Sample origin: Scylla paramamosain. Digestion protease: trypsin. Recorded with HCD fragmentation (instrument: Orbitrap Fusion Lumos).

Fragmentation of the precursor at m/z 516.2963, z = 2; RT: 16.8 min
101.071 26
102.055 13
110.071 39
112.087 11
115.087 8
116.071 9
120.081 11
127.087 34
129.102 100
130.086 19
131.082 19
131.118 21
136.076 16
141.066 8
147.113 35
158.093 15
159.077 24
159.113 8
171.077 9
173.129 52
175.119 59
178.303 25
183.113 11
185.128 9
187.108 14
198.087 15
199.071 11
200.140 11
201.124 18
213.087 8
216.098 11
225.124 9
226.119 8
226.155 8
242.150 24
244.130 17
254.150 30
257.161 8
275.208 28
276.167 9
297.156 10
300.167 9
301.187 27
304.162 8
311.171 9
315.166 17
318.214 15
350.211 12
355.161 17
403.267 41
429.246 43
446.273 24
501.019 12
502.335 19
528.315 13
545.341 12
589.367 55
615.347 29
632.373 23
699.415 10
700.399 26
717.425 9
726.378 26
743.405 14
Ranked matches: no reliable match
Observed mass: 1030.578 Da